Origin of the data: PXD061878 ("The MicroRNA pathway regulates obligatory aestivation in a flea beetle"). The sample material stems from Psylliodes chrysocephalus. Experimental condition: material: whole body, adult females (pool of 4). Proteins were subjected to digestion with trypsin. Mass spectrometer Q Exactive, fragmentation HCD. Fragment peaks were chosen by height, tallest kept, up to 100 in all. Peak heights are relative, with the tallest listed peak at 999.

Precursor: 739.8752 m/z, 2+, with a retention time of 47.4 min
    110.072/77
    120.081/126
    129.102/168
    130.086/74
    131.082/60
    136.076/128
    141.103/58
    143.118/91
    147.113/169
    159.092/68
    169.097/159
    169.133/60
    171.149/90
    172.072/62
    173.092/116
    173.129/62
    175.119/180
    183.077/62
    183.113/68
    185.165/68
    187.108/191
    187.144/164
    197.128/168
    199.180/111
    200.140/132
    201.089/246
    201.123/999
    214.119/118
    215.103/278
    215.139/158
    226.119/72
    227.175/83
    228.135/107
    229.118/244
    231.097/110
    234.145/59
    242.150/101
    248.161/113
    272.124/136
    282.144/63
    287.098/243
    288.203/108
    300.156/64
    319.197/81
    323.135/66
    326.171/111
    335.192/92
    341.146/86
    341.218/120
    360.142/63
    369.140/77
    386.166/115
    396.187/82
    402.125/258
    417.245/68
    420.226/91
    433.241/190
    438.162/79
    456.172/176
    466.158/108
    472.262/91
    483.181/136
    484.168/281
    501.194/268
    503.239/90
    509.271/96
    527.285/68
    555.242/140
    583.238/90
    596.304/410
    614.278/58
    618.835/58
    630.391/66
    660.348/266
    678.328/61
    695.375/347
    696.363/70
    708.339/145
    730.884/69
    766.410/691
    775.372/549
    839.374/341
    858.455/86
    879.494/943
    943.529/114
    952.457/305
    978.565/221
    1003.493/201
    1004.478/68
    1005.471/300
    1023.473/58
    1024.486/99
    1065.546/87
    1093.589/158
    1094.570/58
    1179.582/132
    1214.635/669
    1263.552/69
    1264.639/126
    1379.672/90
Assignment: EAVNLLMNC[Carbamidomethyl]VTSK, good
Mods: carbamidomethylation on C9
Precursor mass error: +6.1 ppm
Explained intensity: 15%
Cleavages seen: 9 of 12
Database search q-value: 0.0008
Taxon: Psylliodes chrysocephalus
Neutral mass: 1477.736 Da
Residues whose order the peaks leave open: E1-A2, N8-V10
Annotation:
y1-18: 129.102
y1-17: 130.086
y1: 147.113
a2: 173.092
b2-18: 183.077
b2: 201.089
y2: 234.145
b3-18: 282.144
b3: 300.156
y3: 335.192
b4-18: 396.187
b5-18: 509.271
b5: 527.285
y6: 708.339
y7: 839.374
y8: 952.457
y9: 1065.546
y10: 1179.582